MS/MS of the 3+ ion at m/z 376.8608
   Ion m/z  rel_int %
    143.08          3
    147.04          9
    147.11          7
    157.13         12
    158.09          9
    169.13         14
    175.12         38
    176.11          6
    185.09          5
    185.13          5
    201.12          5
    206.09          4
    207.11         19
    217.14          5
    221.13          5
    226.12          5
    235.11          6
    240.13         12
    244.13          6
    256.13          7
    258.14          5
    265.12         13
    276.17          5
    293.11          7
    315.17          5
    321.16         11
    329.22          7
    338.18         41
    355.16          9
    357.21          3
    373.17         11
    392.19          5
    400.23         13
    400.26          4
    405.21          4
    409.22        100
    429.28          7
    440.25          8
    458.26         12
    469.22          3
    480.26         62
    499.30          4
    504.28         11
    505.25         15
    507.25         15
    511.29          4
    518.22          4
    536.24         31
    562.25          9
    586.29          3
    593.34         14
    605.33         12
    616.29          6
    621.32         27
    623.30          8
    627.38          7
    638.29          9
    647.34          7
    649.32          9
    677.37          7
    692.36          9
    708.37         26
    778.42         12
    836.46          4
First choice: YEKDIAAYR
Probability correct: 99%
Modifications: none; Formula: C51H77N13O16; Precursor mass error: -0.5 ppm; Matched intensity: 64%; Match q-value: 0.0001; Order taken from the database: Y1-E2
Peak labels: internal AA at 143.08, internal IA-CO at 157.13, y1-NH3 at 158.09, y1 at 175.12, internal IA at 185.13, internal AY-CO at 207.11, internal AY at 235.11, internal EK-H2O at 240.13, internal KD at 244.13, internal EK at 258.14, a2 at 265.12, b2 at 293.11, y2-NH3 at 321.16, y2 at 338.18, internal EKD-H2O at 355.16, internal KDI at 357.21, internal EKD at 373.17, y3-NH3 at 392.19, y3 at 409.22, b8-NH3 2+ at 469.22, y4 at 480.26, b4-H2O at 518.22, b4 at 536.24, y5 at 593.34, a5 at 621.32, b5 at 649.32, y6 at 708.37, y7 at 836.46

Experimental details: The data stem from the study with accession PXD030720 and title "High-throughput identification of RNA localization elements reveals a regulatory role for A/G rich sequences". The sample derives from Mus musculus. The sample: material: RNA pull-down eluate from differentiated neuronal cell lysate; extract: desthiobiotinylated RNA affinity purification. The protease here was trypsin. These spectra were measured on Q Exactive HF. Charge deconvolution was applied to those fragments whose charge was readable.